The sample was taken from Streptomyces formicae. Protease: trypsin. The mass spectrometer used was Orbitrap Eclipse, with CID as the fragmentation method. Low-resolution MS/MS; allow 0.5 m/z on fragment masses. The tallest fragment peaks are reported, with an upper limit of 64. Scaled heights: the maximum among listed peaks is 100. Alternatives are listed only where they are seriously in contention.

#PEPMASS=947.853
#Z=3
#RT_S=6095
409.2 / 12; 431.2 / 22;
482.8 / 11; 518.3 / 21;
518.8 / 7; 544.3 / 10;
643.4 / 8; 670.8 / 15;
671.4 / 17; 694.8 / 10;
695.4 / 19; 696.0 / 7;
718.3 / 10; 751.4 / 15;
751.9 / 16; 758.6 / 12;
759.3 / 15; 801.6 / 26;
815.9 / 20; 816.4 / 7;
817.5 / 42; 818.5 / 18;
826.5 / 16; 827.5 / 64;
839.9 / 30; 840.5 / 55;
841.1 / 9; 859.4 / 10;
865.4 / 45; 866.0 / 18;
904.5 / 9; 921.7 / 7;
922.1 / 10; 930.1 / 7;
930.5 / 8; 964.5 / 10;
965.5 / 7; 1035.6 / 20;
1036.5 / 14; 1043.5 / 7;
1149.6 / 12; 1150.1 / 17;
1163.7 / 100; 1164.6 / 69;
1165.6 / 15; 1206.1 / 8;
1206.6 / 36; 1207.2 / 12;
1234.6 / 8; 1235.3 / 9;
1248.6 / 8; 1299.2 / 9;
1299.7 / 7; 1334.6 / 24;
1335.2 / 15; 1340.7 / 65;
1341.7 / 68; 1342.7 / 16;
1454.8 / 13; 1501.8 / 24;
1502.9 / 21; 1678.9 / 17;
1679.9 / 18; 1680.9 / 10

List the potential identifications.
* (+304.21)-DQVAVFAQPGALPAEALTDVIGQAR 99%

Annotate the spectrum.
{"431.2": "y4", "482.8": "b6++", "518.3": "b7++", "544.3": "y5", "643.4": "y6", "670.8": "y13++", "694.8": "b11++", "718.3": "b4", "751.9": "b12++", "817.5": "b5", "818.5": "b5 iso1", "826.5": "b14-H2O++", "839.9": "y17++", "859.4": "y8", "930.5": "y19-H2O++", "964.5": "b6", "965.5": "b6 iso1", "1035.6": "b7", "1036.5": "b7 iso1", "1043.5": "y10", "1149.6": "b20++", "1163.7": "b8", "1164.6": "b8 iso1", "1206.6": "b21++", "1234.6": "b22++", "1299.2": "b23++", "1299.7": "b10-H2O", "1334.6": "b24++", "1340.7": "y13", "1341.7": "y13 iso1", "1501.8": "b12", "1502.9": "b12 iso1", "1678.9": "y17", "1679.9": "y17 iso1"}

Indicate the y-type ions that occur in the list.
y4, y5, y6, y8, y10, y13 and y17.

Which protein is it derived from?
Thioredoxin (KY5_7474c, A0A291QLQ6), residues 82 to 106.

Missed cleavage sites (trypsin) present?
Zero missed sites.

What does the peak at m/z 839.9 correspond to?
The ion y17++ accounts for m/z 839.9: the last 17 residues (PGALPAEALTDVIGQAR), charge 2+.